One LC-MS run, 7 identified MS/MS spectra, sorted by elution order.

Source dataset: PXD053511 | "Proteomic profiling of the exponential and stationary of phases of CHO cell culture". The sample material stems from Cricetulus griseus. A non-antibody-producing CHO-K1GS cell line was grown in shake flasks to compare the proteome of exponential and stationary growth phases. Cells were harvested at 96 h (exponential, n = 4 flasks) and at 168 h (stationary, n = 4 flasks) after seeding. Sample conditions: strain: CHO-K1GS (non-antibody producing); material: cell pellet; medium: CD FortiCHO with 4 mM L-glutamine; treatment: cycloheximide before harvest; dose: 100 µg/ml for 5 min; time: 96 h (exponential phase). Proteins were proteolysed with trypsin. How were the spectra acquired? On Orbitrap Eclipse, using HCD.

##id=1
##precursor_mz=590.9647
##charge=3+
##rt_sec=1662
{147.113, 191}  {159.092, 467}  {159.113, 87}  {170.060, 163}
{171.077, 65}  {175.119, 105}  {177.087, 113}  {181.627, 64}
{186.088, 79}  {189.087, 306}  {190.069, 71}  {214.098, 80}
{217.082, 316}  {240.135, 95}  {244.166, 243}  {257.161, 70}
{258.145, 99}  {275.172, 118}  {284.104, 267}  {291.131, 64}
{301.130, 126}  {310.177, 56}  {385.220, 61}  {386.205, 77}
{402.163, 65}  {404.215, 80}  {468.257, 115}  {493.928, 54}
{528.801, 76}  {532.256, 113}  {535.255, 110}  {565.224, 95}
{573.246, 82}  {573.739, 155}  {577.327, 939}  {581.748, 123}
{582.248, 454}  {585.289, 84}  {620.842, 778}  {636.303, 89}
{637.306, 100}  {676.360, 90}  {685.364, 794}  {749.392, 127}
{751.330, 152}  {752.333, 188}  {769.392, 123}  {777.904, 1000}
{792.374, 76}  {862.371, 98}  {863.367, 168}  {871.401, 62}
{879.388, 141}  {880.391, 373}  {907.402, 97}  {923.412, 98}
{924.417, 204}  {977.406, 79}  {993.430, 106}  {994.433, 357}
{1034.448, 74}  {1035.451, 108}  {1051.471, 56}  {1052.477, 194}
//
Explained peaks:
y1+	175.12
y11++	528.80
y12++	577.33
y13++	620.84
y14++	685.36
y15++	749.39
y16++	777.90
b2+	217.08
b4+	402.16
y14-H2O++	676.36
y16-NH3++	769.39
a2+	189.09
prec-NH3+++	585.29
GQ internal	186.09
Call: SEGQESPGSSRPGVAGLR
ID confidence: good
Looks chimeric with: WNQDTMEQK [z=2] - y1+ 147.11, y2+ 275.17, b2+ 301.13, y3+ 404.22, y4+ 535.26, y5+ 636.30, y6+ 751.33, y7+ 879.39, y8+ 993.43

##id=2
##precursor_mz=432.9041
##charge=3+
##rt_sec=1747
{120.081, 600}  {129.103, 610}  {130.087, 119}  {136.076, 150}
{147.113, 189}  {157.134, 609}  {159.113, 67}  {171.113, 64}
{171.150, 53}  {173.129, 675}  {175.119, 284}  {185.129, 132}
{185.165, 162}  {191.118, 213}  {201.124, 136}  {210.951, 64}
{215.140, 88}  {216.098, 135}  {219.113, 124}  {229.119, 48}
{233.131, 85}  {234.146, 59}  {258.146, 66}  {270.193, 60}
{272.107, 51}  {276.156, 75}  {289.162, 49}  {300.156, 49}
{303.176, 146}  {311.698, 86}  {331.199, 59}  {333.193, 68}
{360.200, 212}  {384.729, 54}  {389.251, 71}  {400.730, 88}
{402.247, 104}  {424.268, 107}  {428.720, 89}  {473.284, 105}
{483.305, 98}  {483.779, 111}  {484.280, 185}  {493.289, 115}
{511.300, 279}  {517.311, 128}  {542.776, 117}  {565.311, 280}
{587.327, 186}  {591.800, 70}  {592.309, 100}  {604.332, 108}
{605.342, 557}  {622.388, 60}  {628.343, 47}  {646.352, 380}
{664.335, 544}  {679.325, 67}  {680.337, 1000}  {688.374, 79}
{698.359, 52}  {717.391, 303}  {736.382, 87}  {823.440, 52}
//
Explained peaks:
y1+	147.11
y2+	333.19
y6++	428.72
y8++	542.78
y9++	592.31
y1-H2O+	129.10
y1-NH3+	130.09
a2+	185.17
Call: IVLDHEKEWK
ID confidence: good
Looks chimeric with: FAEQTLR [z=2] - y1+ 175.12, b2+ 219.11, y3+ 389.25, y4+ 517.31, y5+ 646.35, y6+ 717.39

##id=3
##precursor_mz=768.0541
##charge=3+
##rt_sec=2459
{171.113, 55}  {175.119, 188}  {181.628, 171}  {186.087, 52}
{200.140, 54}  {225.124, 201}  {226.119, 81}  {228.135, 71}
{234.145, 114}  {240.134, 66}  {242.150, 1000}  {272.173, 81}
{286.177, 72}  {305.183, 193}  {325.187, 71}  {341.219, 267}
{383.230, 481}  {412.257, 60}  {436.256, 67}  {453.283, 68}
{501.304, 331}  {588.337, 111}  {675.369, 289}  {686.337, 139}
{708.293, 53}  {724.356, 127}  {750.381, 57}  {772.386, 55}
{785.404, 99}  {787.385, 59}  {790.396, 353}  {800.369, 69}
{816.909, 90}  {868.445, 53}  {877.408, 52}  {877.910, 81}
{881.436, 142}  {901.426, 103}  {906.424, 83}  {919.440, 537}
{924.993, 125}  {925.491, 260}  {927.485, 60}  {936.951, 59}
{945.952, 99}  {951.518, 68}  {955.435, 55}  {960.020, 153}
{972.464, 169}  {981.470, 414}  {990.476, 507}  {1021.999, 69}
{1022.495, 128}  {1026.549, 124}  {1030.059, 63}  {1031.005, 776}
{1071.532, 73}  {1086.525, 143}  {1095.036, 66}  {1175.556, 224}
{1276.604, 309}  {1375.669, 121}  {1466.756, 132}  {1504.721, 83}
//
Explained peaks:
y2+	234.15
y3+	305.18
y5+	501.30
y6+	588.34
y7+	675.37
y8+	790.40
y9+	919.44
y10+	990.48
y12+	1175.56
y13+	1276.60
y14+	1375.67
y15+	1504.72
y16++	816.91
y17++	881.44
y18++	945.95
y19++	981.47
y20++	1031.01
y21++	1095.04
b2+	242.15
b3+	341.22
b4+	412.26
b8+	927.49
b9+	1026.55
b17++	901.43
y8-H2O+	772.39
y10-H2O+	972.46
y18-H2O++	936.95
y20-H2O++	1022.00
y20-NH3++	1022.50
y21-NH3++	1086.53
b2-NH3+	225.12
VA internal	171.11
GQ internal	186.09
QV-CO internal	200.14
QV internal	228.14
Call: IQVAEEKEVTGQAEDSSPVASK
ID confidence: firm

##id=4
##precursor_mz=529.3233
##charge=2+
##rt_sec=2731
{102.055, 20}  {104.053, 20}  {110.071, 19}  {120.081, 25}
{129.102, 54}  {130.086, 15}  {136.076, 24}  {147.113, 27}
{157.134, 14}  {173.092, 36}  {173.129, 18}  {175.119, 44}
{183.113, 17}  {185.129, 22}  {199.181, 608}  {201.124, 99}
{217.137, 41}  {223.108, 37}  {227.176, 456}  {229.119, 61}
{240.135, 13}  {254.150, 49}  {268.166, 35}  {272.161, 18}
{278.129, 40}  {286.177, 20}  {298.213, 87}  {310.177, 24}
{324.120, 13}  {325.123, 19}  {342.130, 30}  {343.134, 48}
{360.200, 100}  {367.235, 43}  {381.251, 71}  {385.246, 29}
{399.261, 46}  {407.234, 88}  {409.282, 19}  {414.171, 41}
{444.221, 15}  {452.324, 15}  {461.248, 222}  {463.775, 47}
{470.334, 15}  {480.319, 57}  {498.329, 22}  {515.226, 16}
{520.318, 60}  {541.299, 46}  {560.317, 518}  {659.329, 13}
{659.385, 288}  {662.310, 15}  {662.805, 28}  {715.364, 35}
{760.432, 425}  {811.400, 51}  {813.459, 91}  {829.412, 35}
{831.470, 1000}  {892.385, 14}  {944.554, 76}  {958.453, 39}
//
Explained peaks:
y1+	175.12
y3+	360.20
y4+	461.25
y5+	560.32
y6+	659.39
y7+	760.43
y8+	831.47
y9+	944.55
b2+	227.18
b3+	298.21
b4+	399.26
b5+	498.33
y4-NH3+	444.22
y8-H2O+	813.46
y8-H2O++	407.23
y9-H2O++	463.78
b4-H2O+	381.25
b5-H2O+	480.32
a2+	199.18
a5+	470.33
prec-H2O++	520.32
LA-CO internal	157.13
AT internal	173.09
TV-CO internal	173.13
TV-H2O internal	183.11
LA internal	185.13
TV internal	201.12
ATV-H2O internal	254.15
LAT-H2O internal	268.17
ATV internal	272.16
LAT internal	286.18
LATV internal	385.25
Call: LLATVVTGQR
ID confidence: firm

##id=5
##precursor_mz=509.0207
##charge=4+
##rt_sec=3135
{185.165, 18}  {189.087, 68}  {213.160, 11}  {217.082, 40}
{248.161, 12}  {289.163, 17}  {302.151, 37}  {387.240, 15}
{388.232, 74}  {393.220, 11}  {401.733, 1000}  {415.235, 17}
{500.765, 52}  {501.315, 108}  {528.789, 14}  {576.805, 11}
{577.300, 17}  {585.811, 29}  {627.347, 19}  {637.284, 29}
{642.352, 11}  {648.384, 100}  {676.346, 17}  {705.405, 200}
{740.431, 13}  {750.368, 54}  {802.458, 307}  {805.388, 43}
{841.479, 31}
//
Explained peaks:
y2+	248.16
y5+	627.35
y6+	740.43
y7+	841.48
y9++	528.79
y10++	585.81
y11++	642.35
b5+	637.28
b6+	750.37
y10-H2O++	576.81
y10-NH3++	577.30
Call: TKDEYLINSQTIEHITK
ID confidence: good
Looks chimeric with: DTPGFIVNR [z=2] - b2+ 217.08, y2+ 289.16, y3+ 388.23, y4+ 501.32, y5+ 648.38, y6+ 705.41, y7+ 802.46

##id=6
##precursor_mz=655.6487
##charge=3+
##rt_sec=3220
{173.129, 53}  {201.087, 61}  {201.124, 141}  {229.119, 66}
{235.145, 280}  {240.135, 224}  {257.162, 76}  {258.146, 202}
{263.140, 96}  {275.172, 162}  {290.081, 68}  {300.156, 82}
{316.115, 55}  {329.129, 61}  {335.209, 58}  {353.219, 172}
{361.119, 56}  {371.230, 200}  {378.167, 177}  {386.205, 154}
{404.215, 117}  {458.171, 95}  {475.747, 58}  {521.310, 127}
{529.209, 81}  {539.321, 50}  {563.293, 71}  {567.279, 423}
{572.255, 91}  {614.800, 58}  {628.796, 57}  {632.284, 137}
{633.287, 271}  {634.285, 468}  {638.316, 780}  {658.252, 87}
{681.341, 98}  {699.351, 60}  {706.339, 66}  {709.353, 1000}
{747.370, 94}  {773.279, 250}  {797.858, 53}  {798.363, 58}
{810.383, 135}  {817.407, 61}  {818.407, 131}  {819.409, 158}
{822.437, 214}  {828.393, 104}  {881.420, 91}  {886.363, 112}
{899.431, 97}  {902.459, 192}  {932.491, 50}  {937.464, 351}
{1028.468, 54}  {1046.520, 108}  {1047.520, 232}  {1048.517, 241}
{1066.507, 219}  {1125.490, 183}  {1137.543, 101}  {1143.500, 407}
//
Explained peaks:
y2+	275.17
y3+	404.22
y4+	567.28
y5+	638.32
y6+	709.35
y7+	822.44
y8+	937.46
y9+	1066.51
y10+	1137.54
y14++	797.86
b2+	258.15
b3+	371.23
b5+	539.32
b6+	699.35
b7+	828.39
b8+	899.43
b9+	1028.47
b10+	1143.50
b10++	572.26
b11++	628.80
y2-H2O+	257.16
y3-H2O+	386.21
b2-H2O+	240.14
b3-H2O+	353.22
b5-H2O+	521.31
b6-H2O+	681.34
b7-H2O+	810.38
b8-H2O+	881.42
b10-H2O+	1125.49
EA internal	201.09
DL-CO internal	201.12
DL internal	229.12
C[+57.0215]E internal	290.08
DLA internal	300.16
AED internal	316.12
PAC[+57.0215] internal	329.13
AC[+57.0215]E internal	361.12
PAC[+57.0215]E internal	458.17
PAC[+57.0215]EA internal	529.21
PAC[+57.0215]EAE internal	658.25
y14++ M+1	798.36
Call: EKLPAC[+57.0215]EAEDLAAYEQK
ID confidence: firm

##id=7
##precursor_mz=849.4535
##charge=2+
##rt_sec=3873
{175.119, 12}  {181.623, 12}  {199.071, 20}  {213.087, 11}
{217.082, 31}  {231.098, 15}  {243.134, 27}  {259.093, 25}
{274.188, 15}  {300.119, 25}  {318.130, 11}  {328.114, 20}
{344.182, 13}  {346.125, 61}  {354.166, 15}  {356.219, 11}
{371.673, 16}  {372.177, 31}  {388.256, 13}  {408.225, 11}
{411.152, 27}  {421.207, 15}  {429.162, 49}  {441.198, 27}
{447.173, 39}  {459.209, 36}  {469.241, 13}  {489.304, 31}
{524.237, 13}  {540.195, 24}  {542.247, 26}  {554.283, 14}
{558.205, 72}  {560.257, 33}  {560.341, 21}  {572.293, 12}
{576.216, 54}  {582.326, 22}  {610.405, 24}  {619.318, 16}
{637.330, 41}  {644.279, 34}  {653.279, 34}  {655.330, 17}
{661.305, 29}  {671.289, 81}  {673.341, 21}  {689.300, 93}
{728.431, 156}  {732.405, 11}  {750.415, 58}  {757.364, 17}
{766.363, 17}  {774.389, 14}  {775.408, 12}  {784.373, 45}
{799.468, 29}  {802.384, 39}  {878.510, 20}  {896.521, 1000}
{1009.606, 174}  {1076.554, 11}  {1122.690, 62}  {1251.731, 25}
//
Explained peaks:
y3+	388.26
y4+	489.30
y5+	560.34
y7+	728.43
y8+	799.47
y9+	896.52
y10+	1009.61
y11+	1122.69
y12+	1251.73
b2+	231.10
b3+	318.13
b4+	447.17
b5+	576.22
b6+	689.30
b7+	802.38
y9-H2O+	878.51
b2-H2O+	213.09
b3-H2O+	300.12
b4-H2O+	429.16
b5-H2O+	558.21
b6-H2O+	671.29
b7-H2O+	784.37
a6+	661.31
a7+	774.39
SE-H2O internal	199.07
SE internal	217.08
EL internal	243.13
EE internal	259.09
SEE-H2O internal	328.11
SEE internal	346.13
EEL-H2O internal	354.17
ELL internal	356.22
EEL internal	372.18
PAPAA internal	408.23
SEEL internal	459.21
PAATQ internal	469.24
PAATQI internal	582.33
Call: ETSEELLPAPAATQIK
ID confidence: firm